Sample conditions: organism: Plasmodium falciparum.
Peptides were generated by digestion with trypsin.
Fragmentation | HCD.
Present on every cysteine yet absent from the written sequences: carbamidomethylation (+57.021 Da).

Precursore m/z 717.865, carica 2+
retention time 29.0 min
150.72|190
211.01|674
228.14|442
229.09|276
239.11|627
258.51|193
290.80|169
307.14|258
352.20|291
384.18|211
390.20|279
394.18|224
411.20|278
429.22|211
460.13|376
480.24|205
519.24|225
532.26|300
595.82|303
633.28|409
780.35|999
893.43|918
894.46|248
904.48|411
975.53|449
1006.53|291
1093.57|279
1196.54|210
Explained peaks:
* 390.20 = y3 +NEK
* 519.24 = y4 +E
* 633.28 = y5 +N
* 780.35 = y6 +F
* 893.43 = y7 +I
* 1006.53 = y8 +L
* 1093.57 = y9 +S
* 228.14 = b2 +IN
* 411.20 = b4-H2O
* 229.09 = internal NN
Interpretation: INNSLIFNENEK (very strong)
Molecular formula: C62H99N17O22
Theoretical neutral mass: 1433.7151 Da
Matched intensity: 44%
Cleavages seen: 8 of 11
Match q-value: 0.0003
Neutral mass: 1433.715 Da
Order not fixed by the main ion series: I1-N2, N10-K12